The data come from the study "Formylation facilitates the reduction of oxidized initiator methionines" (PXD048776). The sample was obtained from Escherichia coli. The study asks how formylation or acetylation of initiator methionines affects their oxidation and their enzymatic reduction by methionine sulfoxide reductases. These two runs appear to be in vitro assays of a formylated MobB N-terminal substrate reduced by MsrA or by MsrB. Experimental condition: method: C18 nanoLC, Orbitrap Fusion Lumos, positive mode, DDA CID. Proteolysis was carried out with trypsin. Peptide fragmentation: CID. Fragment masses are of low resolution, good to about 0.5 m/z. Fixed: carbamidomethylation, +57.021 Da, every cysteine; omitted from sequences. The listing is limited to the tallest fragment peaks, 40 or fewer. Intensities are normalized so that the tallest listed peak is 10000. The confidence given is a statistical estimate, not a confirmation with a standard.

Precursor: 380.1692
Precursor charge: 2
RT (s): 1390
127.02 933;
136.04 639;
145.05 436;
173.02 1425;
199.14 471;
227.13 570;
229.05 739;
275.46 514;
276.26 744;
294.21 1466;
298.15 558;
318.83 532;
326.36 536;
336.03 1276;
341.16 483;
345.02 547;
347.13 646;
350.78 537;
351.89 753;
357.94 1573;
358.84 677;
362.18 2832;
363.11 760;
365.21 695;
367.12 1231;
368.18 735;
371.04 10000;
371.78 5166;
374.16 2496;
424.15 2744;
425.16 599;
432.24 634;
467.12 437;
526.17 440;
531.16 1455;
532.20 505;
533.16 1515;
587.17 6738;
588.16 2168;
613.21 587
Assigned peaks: 367.12 -> y_3 +GYK, 424.15 -> y_4 +G, 587.17 -> y_5 +Y, 294.21 -> y_5++, 173.02 -> b_2 +GD, 336.03 -> b_3 +Y, 613.21 -> b_6 +GGY, 145.05 -> a_2, 371.04 -> precursor-H2O++, 136.04 -> Y immonium, 425.16 -> y_4 isotope, 588.16 -> y_5 isotope
First choice: GDYGGYK
Estimated confidence: 95%
Next best: n/a
Formula: C34H46N8O12
Calculated monoisotopic mass: 758.3235 Da
Explained intensity: 51%
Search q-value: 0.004
From protein: 1,4-dihydroxy-2-naphthoyl-CoA synthase (menB, P0ABU0)
Protein positions: 92-98
Residues the ladder does not order: G1-D2, G5-Y6